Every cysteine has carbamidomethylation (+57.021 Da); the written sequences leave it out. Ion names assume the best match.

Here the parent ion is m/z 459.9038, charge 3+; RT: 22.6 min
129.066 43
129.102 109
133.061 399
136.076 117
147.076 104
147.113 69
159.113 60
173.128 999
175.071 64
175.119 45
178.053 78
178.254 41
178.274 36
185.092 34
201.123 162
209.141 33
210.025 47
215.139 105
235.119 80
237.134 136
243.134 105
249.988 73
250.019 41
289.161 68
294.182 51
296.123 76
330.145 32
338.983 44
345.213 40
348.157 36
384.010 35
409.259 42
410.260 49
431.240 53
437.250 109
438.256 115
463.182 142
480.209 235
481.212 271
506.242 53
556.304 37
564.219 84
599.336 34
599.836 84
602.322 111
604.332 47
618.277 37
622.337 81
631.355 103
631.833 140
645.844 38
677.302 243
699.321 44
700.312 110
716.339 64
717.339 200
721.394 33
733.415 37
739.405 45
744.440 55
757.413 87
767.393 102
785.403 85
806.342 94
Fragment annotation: 129.102 -> y1-H2O, 147.076 -> a2, 147.113 -> y1, 175.071 -> b2, 294.182 -> y2, 431.240 -> y3, 602.322 -> y10++, 631.355 -> y5, 744.440 -> y6
Sequence: SSSEDKITVHFK (confidence 90%)
Formula: C60H96N16O21
Theoretical neutral mass: 1376.6936 Da
Explained intensity: 11%
Bond coverage: 6 of 11
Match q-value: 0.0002
Protein match: Adrenodoxin, mitochondrial (Fdx1, P46656)
Neutral mass: 1376.690 Da
Residues the ladder does not order: S3-K6, T8-V9

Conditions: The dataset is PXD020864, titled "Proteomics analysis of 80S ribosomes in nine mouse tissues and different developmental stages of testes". The sample is from Mus musculus. 80S monosomes isolated; proteins extracted in urea buffer, trypsin digested, desalted on tC18 Sep-Pak; nanoLC (Easy-nLC 1200, PepMap C18 trap and 25 cm analytical column) coupled to Orbitrap Fusion Lumos. Sample conditions: material: liver; time: adult; extract: 80S ribosome (monosome) proteins. The proteins underwent trypsin digestion. Measured on Orbitrap Fusion Lumos (HCD).